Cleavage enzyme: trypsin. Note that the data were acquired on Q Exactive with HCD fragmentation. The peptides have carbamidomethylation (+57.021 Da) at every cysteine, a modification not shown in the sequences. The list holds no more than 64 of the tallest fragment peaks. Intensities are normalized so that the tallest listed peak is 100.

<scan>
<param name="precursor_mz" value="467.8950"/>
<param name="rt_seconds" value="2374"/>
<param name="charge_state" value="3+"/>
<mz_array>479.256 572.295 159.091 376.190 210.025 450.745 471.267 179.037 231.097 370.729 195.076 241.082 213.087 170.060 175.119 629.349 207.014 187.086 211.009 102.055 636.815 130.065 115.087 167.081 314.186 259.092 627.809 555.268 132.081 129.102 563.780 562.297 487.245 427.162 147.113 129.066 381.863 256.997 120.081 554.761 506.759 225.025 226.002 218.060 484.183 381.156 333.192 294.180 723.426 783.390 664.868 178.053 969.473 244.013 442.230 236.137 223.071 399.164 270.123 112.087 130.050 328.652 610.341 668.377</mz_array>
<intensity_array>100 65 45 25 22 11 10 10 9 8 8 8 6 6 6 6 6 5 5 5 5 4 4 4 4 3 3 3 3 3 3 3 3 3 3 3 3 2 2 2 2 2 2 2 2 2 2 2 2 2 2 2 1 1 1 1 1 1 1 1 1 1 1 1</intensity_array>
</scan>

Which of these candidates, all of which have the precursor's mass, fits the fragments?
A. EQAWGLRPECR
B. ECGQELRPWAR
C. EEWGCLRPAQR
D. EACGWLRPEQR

Answer: C
In terms of matched b and y ions, the counts are 2 for A, 2 for B, 10 for C and 2 for D.

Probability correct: 99%
Matched peaks:
175.119: y1
471.267: y4
236.137: y4^2
314.186: y5^2
370.729: y6^2
450.745: y7^2
479.256: y8^2
572.295: y9^2
381.863: y9^3
636.815: y10^2
259.092: b2
610.341: y5-NH3
723.426: y6-NH3
442.230: y7-NH3^2
563.780: y9-NH3^2
627.809: y10-H2O^2
241.082: b2-H2O
427.162: b3-H2O
484.183: b4-H2O
102.055: a1
231.097: a2
218.060: internal GC
487.245: internal GCLR
112.087: Imm-R-NH3
159.091: Imm-W